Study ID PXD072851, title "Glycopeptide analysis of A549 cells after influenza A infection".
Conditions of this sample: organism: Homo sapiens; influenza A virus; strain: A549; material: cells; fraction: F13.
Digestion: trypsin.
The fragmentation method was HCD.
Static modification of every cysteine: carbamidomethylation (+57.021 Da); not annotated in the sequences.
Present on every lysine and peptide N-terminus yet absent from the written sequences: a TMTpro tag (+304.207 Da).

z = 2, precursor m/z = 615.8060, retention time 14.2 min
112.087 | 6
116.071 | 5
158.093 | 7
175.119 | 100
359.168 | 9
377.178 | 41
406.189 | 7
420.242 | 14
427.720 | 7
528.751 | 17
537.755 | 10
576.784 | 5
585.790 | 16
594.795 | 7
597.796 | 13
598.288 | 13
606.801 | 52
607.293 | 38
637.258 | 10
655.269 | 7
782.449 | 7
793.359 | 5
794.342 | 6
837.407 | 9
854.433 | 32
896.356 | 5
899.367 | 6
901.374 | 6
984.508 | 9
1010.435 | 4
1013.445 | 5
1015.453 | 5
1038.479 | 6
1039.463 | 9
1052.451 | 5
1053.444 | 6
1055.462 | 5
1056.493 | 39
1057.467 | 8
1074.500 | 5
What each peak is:
- 175.119: y1
- 377.178: y3
- 655.269: y5
- 406.189: y6²⁺
- 420.242: b1
- 854.433: b4
- 427.720: b4²⁺
- 1056.493: b6
- 528.751: b6²⁺
- 158.093: y1-NH3
- 359.168: y3-H2O
- 637.258: y5-H2O
- 793.359: y6-H2O
- 794.342: y6-NH3
- 837.407: b4-NH3
- 1038.479: b6-H2O
- 1039.463: b6-NH3
- 606.801: precursor-H2O²⁺
- 607.293: precursor-NH3²⁺
- 112.087: immonium R-NH3
Best hit: DRYDSDR (95%)
Chemical formula: C44[13C]7H80N14[15N]2O19
Explained intensity: 75%
Cleavages seen: 4 of 6
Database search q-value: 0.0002
From protein: Eukaryotic translation initiation factor 4B (EIF4B, P23588)
Residues: 226-232
Species: Homo sapiens
Precursor neutral mass: 1229.597 Da
Order taken from the database: Y3-D4, S5-D6